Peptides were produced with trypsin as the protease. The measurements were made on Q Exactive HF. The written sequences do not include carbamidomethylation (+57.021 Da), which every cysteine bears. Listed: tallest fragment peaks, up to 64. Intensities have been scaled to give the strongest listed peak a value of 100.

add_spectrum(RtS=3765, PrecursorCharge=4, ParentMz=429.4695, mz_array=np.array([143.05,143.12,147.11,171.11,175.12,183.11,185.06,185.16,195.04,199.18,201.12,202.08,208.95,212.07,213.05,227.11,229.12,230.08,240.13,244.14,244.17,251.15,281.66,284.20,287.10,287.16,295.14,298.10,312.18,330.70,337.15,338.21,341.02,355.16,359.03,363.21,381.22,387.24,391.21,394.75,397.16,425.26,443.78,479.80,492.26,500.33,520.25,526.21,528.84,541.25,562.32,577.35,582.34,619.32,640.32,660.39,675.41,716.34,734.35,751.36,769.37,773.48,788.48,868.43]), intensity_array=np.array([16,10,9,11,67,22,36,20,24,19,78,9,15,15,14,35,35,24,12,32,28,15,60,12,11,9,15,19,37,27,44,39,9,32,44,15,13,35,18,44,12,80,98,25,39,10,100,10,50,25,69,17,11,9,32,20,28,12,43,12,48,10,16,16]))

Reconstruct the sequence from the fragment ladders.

The precursor's neutral mass is 1713.849 Da, given m/z 429.4695 and charge 4+.

y series | from C-terminus | start H2O + H+ (19.018):
y1 147.11: +128.09 = K
y2 244.17: +97.06 = P
y3 381.22: +137.05 = H
y4 541.25: +160.03 = C(+57.02)
y5 640.32: +99.07 = V
y6 769.37: +129.05 = E
y7 868.43: +99.06 = V
The whole peptide (MH+) lies 846.43 above the last y ion, matching a stretch that the mass alone does not identify

From the N-terminus, the b series, with one proton (1.007) as its origin:
b2 244.14: +243.13 = possibly D + K, or R + S (order not shown)
b3 391.21: +147.07 = F
b4 520.25: +129.04 = E
b5 619.32: +99.07 = V
b6 734.35: +115.03 = D

Across the two ladders, b 734.35 to the complement of y 868.43: 113.08 = L/I

Sequence with mass gaps: [gap 243.13]FEVDLVEVCHPK. Each L may be isoleucine.

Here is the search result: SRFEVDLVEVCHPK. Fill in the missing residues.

243.13 Da is SR, whose residues add up to 243.133.
Total: 1713.851 Da calculated, 1713.849 Da from the precursor.

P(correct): 99%
Marked peaks: y1 (147.11); y2 (244.17); y3 (381.22); y4 (541.25); y5 (640.32); y6 (769.37); y7 (868.43); b2 (244.14); b3 (391.21); b4 (520.25); b5 (619.32); b6 (734.35); y6-H2O (751.36); b2-NH3 (227.11); b6-H2O (716.34); a3 (363.21); a4 (492.26); int. VCH (397.16); int. EVCH (526.21)